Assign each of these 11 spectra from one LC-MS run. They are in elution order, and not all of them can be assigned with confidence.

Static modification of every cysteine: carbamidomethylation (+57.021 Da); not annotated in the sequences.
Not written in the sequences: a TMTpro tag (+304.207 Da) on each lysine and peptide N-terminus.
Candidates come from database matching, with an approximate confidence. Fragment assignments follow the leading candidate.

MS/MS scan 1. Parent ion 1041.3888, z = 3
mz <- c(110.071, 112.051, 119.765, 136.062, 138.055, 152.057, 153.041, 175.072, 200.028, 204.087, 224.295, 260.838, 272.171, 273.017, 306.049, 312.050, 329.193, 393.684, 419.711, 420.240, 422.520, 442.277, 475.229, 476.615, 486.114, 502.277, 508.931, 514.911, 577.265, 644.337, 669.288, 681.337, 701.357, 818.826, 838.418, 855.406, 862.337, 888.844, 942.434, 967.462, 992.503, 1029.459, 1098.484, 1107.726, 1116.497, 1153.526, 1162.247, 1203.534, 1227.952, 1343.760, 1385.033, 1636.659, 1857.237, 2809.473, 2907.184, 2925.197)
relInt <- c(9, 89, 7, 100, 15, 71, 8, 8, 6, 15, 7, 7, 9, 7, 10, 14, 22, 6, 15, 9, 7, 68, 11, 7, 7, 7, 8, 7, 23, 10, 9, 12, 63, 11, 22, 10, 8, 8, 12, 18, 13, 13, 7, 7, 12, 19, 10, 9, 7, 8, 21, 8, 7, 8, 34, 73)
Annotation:
ion	m/z
immonium H	110.071
y2	272.171
y3	329.193
y8(2+)	419.711
b1	420.240
y4	442.277
y9-18(2+)	475.229
y11(2+)	577.265
y6	644.337
y13-98(2+)	669.288
b4	681.337
y7	701.357
y8	838.418
b6	855.406
b7	942.434
y9	967.462
b8	1029.459
b9-18	1098.484
b9	1116.497
y11	1153.526
b10	1203.534
First choice: DSSSSSSSSSSDS(ph)DS(ph)DGEEHGSDIGPR
Certainty: possible
Other contenders: DSSSSSSSSSS(ph)DSDS(ph)DGEEHGSDIGPR [possible]
Protein match: NADH:ubiquinone oxidoreductase subunit V3 (Ndufv3, G3V644)
Residues: 140-166

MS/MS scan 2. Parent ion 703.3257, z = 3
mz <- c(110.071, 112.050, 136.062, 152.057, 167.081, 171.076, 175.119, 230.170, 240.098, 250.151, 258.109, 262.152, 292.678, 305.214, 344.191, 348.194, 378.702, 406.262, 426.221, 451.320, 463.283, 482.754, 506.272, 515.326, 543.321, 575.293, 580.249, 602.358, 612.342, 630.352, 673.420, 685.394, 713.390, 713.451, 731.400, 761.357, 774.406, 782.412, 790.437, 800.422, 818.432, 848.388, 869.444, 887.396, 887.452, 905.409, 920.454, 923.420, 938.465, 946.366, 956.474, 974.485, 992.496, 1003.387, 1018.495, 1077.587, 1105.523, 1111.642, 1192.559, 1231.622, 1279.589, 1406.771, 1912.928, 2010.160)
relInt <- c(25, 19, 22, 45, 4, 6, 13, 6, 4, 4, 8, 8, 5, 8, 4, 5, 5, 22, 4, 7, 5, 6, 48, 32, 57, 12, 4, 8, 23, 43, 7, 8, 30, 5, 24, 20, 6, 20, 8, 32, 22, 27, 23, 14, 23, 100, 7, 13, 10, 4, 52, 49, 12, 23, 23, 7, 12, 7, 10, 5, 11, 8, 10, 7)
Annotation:
ion	m/z
immonium H	110.071
y1	175.119
y2	262.152
whole tag	305.214
b1	406.262
y4	506.272
a2	515.326
b2	543.321
y5-98	575.293
a3	602.358
b3-18	612.342
b3	630.352
b4-18	713.390
b4	731.400
y7-98	761.357
a5	790.437
b5-18	800.422
b5	818.432
y8-98	848.388
b6-18	887.452
y9-98	905.409
y8	946.366
b7-18	974.485
b7	992.496
y9	1003.387
y10-98	1018.495
y11-98	1105.523
y12-98	1192.559
b10-18	1231.622
y13-98	1279.589
First choice: THSTSSSIGSGES(ph)PFSR
Certainty: confident
Other contenders: none found
Calculated monoisotopic mass: 2106.9544 Da
Order not fixed by the main ion series: S10-S13, P14-F15

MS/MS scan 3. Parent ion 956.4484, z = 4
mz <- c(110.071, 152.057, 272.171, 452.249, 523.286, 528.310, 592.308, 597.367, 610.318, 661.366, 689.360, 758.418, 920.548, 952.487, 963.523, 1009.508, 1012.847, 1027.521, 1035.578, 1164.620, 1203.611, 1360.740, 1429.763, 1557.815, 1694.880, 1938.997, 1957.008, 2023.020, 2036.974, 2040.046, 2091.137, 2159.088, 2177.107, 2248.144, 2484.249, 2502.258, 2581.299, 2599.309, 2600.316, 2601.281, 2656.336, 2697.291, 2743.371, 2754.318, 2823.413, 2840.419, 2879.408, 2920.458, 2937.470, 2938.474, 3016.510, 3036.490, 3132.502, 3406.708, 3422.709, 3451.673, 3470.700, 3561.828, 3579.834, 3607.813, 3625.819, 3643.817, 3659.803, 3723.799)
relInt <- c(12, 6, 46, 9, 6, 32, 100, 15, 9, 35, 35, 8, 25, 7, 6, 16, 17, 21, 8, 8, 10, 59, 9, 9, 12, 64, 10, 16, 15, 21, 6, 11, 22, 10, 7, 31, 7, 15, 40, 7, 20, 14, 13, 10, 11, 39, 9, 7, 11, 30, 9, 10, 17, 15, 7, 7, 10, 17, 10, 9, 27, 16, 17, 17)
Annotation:
ion	m/z
immonium H	110.071
y2	272.171
b1	452.249
b2	523.286
b3-98	592.308
b4-98	689.360
y5	920.548
b8-98	1027.521
y6	1035.578
y7	1164.620
y19-98(2+)	1203.611
y9	1360.740
y10-98	1429.763
y11-98	1557.815
y12-98	1694.880
y14-98	1938.997
y14	2036.974
y15-98	2040.046
y16-98	2177.107
y17-98	2248.144
y21-98	2600.316
y25-98	2938.474
First choice: M(ox)AS(ph)PPPSGPPSAAHTPFHQS(ph)PVEDKSEPR
Certainty: probable
Other contenders: M(ox)ASPPPS(ph)GPPSAAHTPFHQS(ph)PVEDKSEPR [unlikely]
Calculated monoisotopic mass: 3821.7771 Da
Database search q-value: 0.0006
Order not fixed by the main ion series: S3-T15, P16-S20, P21-V22, K25-E27, P28-R29

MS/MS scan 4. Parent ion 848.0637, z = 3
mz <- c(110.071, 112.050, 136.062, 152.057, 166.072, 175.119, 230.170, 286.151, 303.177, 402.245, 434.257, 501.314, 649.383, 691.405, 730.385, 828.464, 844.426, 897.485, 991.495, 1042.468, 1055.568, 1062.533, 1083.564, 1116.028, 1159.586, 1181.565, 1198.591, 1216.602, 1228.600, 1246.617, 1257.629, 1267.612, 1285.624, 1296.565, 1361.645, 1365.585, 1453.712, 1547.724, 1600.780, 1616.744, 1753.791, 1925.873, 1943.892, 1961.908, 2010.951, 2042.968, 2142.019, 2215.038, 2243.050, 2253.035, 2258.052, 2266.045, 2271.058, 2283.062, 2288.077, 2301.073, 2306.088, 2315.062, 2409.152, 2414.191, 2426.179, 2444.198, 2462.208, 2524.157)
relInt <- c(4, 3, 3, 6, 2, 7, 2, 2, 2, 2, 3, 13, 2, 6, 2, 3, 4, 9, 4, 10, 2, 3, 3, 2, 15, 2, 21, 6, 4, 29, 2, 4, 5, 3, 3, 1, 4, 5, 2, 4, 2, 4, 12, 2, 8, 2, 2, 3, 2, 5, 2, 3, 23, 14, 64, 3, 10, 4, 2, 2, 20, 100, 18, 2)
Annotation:
ion	m/z
immonium H	110.071
y1	175.119
y2-17	286.151
y2	303.177
y3	402.245
b1	434.257
y4	501.314
b3	691.405
y6	730.385
b4	828.464
y7	844.426
b5-98	897.485
y8	991.495
y9	1062.533
b6-98	1083.564
y10	1159.586
b7-98	1198.591
y11-18	1228.600
y11	1246.617
b8-98	1285.624
b7	1296.565
y12	1361.645
b8-18	1365.585
b10-98	1453.712
y13	1547.724
b11-98	1600.780
y14-98	1616.744
y15-98	1753.791
b14-98	1943.892
y17-98	2010.951
b15-98	2042.968
b16-98	2142.019
First choice: ETRHS(ph)WDSPAFNNDVVQR
Certainty: confident
Other contenders: none found
Calculated monoisotopic mass: 2541.1723 Da
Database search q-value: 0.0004
Order not fixed by the main ion series: T2-R3, N13-D14

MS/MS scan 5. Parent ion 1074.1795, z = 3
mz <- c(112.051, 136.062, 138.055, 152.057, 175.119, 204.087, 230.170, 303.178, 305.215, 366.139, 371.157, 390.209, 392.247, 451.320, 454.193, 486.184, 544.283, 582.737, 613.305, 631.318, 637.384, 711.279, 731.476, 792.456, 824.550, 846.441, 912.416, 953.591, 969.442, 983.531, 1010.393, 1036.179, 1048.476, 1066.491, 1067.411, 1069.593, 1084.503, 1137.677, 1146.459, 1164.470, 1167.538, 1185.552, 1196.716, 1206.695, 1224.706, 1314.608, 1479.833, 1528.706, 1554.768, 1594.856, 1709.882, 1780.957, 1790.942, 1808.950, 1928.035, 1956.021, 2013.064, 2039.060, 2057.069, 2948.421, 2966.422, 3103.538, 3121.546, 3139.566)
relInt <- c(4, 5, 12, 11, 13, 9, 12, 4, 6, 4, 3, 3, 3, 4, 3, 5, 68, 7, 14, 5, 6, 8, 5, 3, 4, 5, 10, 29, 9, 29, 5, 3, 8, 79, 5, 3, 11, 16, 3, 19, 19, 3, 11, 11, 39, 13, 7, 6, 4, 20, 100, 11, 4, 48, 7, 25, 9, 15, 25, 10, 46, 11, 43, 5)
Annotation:
ion	m/z
y1	175.119
y2	303.178
whole tag	305.215
PGTD internal	371.157
y3	390.209
b1	392.247
PGPSD internal	454.193
PGTDD internal	486.184
y5	544.283
y11(2+)	582.737
y6-98	613.305
y6	711.279
b2	824.550
b11-18(2+)	846.441
y9-98	912.416
b3	953.591
y10-98	969.442
y9	1010.393
y11-98	1066.491
y10	1067.411
b5	1137.677
y11-18	1146.459
y11	1164.470
y12-98	1167.538
a6	1196.716
b6-18	1206.695
b6	1224.706
y13-98	1314.608
b9	1479.833
y15-98	1528.706
b10	1594.856
b11	1709.882
a12	1780.957
b12-18	1790.942
b12	1808.950
a13	1928.035
b13	1956.021
b14-18	2039.060
b14	2057.069
b24-98	2948.421
First choice: SKEPSSPGTDDVFTPGPSDS(ph)PGSQR
Certainty: confident
Other contenders: none found
Calculated monoisotopic mass: 3219.5218 Da
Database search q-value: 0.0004
Protein match: Sodium/hydrogen exchanger 1 (Slc9a1, P26431)
Residues: 771-795
Order not fixed by the main ion series: P4-S5, P7-T9, P17-D19, P21-G22

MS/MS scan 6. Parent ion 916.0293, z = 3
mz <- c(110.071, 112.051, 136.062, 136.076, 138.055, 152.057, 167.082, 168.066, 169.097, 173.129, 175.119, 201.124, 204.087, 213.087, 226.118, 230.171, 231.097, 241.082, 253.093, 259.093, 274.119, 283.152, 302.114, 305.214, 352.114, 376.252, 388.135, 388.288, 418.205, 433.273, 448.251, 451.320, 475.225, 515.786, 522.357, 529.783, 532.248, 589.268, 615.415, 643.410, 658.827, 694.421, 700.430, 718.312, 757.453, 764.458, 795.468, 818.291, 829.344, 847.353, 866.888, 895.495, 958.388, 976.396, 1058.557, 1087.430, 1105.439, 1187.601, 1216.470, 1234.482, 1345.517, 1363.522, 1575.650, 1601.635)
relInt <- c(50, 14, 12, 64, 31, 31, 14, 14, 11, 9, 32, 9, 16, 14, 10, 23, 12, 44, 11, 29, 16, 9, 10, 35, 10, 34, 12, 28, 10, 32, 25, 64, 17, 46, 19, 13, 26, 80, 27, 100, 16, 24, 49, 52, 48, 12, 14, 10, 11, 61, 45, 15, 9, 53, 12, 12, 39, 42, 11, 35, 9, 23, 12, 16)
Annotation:
ion	m/z
immonium Y	136.076
y1	175.119
EE-28 internal	231.097
EE-18 internal	241.082
EE internal	259.093
whole tag	305.214
b1	376.252
EEE internal	388.135
y4	418.205
b2	433.273
y5	475.225
y6	532.248
y7	589.268
a4	615.415
b4	643.410
b5	700.430
y8	718.312
b6	757.453
y9-18	829.344
y9	847.353
y10-18	958.388
y10	976.396
y11-18	1087.430
y11	1105.439
y12-18	1216.470
y12	1234.482
y13-18	1345.517
y13	1363.522
First choice: AGPLGGS(ph)S(ph)YEEEEEEEGGGGGER
Certainty: likely
Other contenders: AGPLGGS(ph)SY(ph)EEEEEEEGGGGGER [unlikely]; AGPLGGSS(ph)Y(ph)EEEEEEEGGGGGER [unlikely]

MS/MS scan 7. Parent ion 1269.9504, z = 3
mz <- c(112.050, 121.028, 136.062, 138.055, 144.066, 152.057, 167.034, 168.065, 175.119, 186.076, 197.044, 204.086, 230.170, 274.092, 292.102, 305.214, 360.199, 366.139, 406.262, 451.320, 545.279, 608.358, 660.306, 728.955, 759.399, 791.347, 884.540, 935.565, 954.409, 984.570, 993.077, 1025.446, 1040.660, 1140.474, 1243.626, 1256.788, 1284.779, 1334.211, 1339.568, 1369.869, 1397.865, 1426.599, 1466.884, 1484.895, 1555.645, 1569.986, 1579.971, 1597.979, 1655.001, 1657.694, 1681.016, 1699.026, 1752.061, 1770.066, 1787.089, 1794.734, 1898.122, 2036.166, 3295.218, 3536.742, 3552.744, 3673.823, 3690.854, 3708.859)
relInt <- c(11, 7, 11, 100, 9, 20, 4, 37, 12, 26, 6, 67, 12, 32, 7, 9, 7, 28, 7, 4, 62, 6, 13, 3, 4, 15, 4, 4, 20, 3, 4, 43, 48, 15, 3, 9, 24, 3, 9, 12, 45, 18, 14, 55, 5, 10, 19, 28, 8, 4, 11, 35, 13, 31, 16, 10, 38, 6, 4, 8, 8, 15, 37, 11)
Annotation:
ion	m/z
y1	175.119
whole tag	305.214
y3	360.199
b1	406.262
y5	545.279
b3	608.358
y6	660.306
y7	791.347
y8	954.409
b13-17(2+)	984.570
b13(2+)	993.077
y9	1025.446
b4	1040.660
y10	1140.474
a6	1256.788
b6	1284.779
y12	1339.568
a7	1369.869
b7	1397.865
y13	1426.599
b8-18	1466.884
b8	1484.895
y14	1555.645
a9	1569.986
b9-18	1579.971
b9	1597.979
b10-18	1681.016
b10	1699.026
b11-18	1752.061
b11	1770.066
b12	1898.122
First choice: TTTKPFISITAQSS(ph)TESAQDAYMDGQGQR
Certainty: possible
Other contenders: TTTKPFISITAQSST(ph)ESAQDAYMDGQGQR [unlikely]; TTTKPFISITAQS(ph)STESAQDAYMDGQGQR [unlikely]
Protein match: Disks large-associated protein 1 (Dlgap1, P97836)
Residues: 565-593

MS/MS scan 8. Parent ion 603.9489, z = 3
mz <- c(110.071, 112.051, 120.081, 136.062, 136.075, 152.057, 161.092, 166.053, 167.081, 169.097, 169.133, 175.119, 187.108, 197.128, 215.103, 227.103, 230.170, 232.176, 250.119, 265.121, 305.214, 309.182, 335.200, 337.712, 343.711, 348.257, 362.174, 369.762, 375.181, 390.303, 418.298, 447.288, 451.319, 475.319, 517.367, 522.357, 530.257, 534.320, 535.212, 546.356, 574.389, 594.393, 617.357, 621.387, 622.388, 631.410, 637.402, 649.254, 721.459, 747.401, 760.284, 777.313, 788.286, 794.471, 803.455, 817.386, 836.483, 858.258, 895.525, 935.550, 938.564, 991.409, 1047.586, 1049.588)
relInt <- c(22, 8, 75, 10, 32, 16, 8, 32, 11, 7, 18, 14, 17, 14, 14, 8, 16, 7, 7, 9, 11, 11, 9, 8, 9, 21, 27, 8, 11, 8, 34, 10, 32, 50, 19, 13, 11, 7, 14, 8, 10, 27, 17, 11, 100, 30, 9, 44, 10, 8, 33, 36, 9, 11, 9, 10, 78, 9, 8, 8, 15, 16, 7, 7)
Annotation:
ion	m/z
immonium F	120.081
y1	175.119
VD-28 internal	187.108
VD internal	215.103
whole tag	305.214
y3-98	375.181
a1	390.303
b1	418.298
b2	475.319
y4-98	535.212
a3	594.393
b3	622.388
y5-98	649.254
b4	721.459
y6-98	777.313
b5	836.483
y6-17	858.258
b6	935.550
y8-98	991.409
First choice: LGFVDVQNCMS(ph)R
Certainty: confident
Other contenders: none found
Calculated monoisotopic mass: 1808.8275 Da
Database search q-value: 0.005
Protein match: Inositol 1,4,5-trisphosphate-gated calcium channel ITPR3 (Itpr3, Q63269)
Residues: 2659-2670
Order not fixed by the main ion series: Q7-S11

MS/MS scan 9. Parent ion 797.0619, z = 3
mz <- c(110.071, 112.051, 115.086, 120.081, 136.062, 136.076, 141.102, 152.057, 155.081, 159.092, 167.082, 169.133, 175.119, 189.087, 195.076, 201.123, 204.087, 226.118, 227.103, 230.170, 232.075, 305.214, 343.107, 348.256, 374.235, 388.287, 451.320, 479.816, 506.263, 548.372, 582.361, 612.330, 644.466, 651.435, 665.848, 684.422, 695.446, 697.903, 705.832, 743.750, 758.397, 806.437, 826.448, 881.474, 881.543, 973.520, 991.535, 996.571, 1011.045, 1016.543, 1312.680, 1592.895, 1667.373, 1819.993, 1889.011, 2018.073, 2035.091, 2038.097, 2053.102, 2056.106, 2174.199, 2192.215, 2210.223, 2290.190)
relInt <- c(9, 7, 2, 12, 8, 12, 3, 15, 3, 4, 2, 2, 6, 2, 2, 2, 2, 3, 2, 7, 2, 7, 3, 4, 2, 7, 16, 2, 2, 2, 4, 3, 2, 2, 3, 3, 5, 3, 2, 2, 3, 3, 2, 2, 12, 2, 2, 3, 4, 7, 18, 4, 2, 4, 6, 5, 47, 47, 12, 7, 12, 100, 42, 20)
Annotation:
ion	m/z
whole tag	305.214
y1	451.320
y2	582.361
y3	695.446
y9(2+)	697.903
b9-98(2+)	705.832
y11(2+)	826.448
y5	881.543
y6	996.571
y13-98	1819.993
First choice: S(ph)VS(ph)QERLEDSVLMK
Certainty: probable
Other contenders: none found
Calculated monoisotopic mass: 2388.1658 Da
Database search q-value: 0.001
Protein match: Rho GTPase-activating protein 21 (Arhgap21, A0A8I6GDA1)
Residues: 460-473
Order not fixed by the main ion series: S1-S3, Q4-E5, R6-E8, S10-V11

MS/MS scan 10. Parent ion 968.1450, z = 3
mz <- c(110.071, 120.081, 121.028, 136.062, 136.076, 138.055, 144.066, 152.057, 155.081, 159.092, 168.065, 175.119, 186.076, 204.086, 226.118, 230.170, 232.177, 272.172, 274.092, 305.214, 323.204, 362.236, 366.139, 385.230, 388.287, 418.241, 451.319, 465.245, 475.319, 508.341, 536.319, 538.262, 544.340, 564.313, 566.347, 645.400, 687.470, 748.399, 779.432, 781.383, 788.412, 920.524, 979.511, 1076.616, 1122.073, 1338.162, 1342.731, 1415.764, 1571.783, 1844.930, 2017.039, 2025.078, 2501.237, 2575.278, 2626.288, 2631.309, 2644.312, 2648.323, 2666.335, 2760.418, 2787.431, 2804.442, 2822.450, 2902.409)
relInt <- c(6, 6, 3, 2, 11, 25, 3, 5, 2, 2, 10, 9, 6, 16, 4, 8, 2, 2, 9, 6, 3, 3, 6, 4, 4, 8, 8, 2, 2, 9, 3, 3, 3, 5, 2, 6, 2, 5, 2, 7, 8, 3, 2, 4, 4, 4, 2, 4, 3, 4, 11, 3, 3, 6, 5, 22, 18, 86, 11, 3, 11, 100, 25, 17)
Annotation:
ion	m/z
immonium F	120.081
y1	175.119
whole tag	305.214
b1	362.236
y4	418.241
b2	475.319
b3-98	544.340
y7	781.383
b5-98	788.412
y9	1342.731
y15	2017.039
parent	2902.409
First choice: GLS(ph)EDTTEETLKESFEGSVR
Certainty: probable
Other contenders: none found
Calculated monoisotopic mass: 2901.4142 Da
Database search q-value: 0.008
Order not fixed by the main ion series: S3-D5, T6-L11, K12-E13, S14-E16, G17-V19

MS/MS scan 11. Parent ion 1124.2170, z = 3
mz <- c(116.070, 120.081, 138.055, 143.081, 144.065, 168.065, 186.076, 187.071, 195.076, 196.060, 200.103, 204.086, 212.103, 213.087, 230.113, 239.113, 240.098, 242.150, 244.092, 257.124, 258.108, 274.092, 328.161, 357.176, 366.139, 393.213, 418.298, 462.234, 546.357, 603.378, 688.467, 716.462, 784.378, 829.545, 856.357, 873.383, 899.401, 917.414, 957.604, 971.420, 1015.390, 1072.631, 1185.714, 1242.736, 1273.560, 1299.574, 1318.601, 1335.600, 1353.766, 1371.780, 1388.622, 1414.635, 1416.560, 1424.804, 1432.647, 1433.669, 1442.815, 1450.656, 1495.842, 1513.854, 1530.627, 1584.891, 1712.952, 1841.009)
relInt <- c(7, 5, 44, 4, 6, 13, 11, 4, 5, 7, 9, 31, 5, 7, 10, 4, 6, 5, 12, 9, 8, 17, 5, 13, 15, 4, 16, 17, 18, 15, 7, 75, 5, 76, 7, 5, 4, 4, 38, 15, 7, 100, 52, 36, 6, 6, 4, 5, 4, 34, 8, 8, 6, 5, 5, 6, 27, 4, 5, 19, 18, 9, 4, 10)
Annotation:
ion	m/z
y1	116.070
AA internal	143.081
GE internal	187.071
AQ internal	200.103
y2-18	212.103
y2-17	213.087
y2	230.113
GEA-18 internal	240.098
LQ internal	242.150
QD internal	244.092
QQ internal	257.124
GEA internal	258.108
AQQ internal	328.161
LQD internal	357.176
PPPT internal	393.213
b1	418.298
b2	546.357
b3	603.378
a4	688.467
b4	716.462
b5	829.545
y8-18	856.357
b6	957.604
y9	971.420
b7	1072.631
b8	1185.714
b9	1242.736
y13-98	1335.600
b10-18	1353.766
b10	1371.780
b11-18	1424.804
y14-98	1432.647
b11	1442.815
b12-18	1495.842
b12	1513.854
y14	1530.627
b13	1584.891
b14	1712.952
b15	1841.009
First choice: LQGLLQDLGEAAAQQPPPTS(ph)PGWDTGQNP
Certainty: likely
Other contenders: LQGLLQDLGEAAAQQPPPT(ph)SPGWDTGQNP [unlikely]

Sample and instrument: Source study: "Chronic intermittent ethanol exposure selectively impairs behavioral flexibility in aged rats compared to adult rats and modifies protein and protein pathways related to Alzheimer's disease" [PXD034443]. Organism of origin: Rattus norvegicus. Protease for the digest: trypsin. MS instrument: Q Exactive HF.